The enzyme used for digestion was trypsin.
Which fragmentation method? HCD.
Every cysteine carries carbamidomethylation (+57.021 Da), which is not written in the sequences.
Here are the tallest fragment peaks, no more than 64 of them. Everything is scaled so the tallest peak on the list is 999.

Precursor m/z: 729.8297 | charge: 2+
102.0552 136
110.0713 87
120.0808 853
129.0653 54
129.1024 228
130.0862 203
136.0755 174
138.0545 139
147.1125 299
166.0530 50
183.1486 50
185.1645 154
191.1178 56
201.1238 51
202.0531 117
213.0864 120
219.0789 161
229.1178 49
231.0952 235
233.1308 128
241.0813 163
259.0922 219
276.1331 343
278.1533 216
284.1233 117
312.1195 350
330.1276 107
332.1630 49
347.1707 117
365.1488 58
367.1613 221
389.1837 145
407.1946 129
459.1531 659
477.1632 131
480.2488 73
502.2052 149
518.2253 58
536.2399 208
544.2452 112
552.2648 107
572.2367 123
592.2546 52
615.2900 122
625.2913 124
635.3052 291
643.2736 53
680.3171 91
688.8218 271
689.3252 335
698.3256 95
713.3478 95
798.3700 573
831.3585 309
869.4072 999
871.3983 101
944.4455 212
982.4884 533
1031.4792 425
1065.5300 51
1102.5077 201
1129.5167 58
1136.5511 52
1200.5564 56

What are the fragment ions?
102.0552 [a1] | 129.1024 [y1-18] | 130.0862 [y1-17] | 136.0755 [Imm-Y] | 147.1125 [y1] | 201.1238 [VE-28 internal] | 219.0789 [AM[Oxidation] internal] | 229.1178 [VE internal] | 231.0952 [a2] | 241.0813 [b2-18] | 259.0922 [b2] | 278.1533 [y2] | 312.1195 [b3-18] | 330.1276 [b3] | 332.1630 [AM[Oxidation]I internal] | 389.1837 [y3-18] | 407.1946 [y3] | 459.1531 [b4-18] | 477.1632 [b4] | 518.2253 [y4-18] | 536.2399 [y4] | 572.2367 [b5-18] | 635.3052 [y5] | 643.2736 [b6-18] | 798.3700 [y6] | 869.4072 [y7] | 982.4884 [y8] | 1065.5300 [y9-64] | 1129.5167 [y9] | 1200.5564 [y10]

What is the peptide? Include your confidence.
EEAM[Oxidation]IAYVEEMK
Probability correct: 99%
Alternatives: none close

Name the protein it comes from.
Acyl-CoA-binding domain-containing protein 5 (ACBD5, Q5T8D3), residues 111 to 122.

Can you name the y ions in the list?
y1, y2, y3, y4, y5, y6, y7, y8, y9 and y10.

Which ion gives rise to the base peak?
The peak at m/z 869.4072 is y7: the last 7 residues (AYVEEMK), charge 1+.

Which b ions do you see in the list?
b2, b3 and b4.